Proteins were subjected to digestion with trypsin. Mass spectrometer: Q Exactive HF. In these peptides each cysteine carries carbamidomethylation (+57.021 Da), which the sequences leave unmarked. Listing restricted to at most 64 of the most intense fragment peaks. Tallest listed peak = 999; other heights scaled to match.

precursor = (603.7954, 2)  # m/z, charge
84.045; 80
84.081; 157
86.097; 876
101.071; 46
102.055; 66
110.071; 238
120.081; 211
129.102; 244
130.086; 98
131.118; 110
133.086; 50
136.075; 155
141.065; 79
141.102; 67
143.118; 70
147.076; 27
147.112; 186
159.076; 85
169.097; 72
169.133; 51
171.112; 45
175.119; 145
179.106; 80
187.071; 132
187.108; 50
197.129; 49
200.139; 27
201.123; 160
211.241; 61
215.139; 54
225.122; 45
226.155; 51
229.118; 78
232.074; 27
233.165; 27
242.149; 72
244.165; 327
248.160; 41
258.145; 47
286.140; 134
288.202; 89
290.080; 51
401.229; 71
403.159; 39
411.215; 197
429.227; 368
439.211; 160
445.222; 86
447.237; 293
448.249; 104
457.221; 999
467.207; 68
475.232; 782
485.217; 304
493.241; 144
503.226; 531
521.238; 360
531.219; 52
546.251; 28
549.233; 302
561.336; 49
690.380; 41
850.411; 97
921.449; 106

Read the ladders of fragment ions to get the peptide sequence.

The precursor is at m/z 603.7954, its charge is 2+, and its neutral mass is 1205.576 Da.

Start at 19.018 (water plus a proton) and follow the y series from the C-terminus:
y1 147.112: +128.094 = K
y2 244.165: +97.053 = P
y4 448.249: +204.084 = a gap that fits F + G (order open)
y5 561.336: +113.087 = L/I
y6 690.380: +129.044 = E
y7 850.411: +160.031 = C(+57.02)
y8 921.449: +71.038 = A
Delta mass, final y ion to intact peptide (MH+): 285.13 = a gap that fits E + R, or V + W (order open)

b-ion ladder, read starting at the N-terminus, from a single proton (1.007):
b? 187.071: +186.064 = a gap that fits W, or A + D, or E + G (order open)
b? 286.140: +99.069 = V

What the steps support is [186.064 Da]VACEL[204.084 Da]PK; they leave the rest open. Any L could be I.

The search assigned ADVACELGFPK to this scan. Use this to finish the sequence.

Gap 186.064 -> AD (186.064)
Gap 204.084 -> GF (204.090)
The whole peptide comes to 1205.575 Da, against 1205.576 measured.

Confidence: 99%
Interpreted peaks:
147.112	y1
244.165	y2
448.249	y4
561.336	y5
690.380	y6
850.411	y7
921.449	y8
187.071	b2
286.140	b3
129.102	y1-H2O
130.086	y1-NH3
226.155	y2-H2O
159.076	a2
258.145	a3
403.159	internal-CEL
84.045	Imm-E-H2O
84.081	Imm-K-NH3
86.097	Imm-L/I
102.055	Imm-E
120.081	Imm-F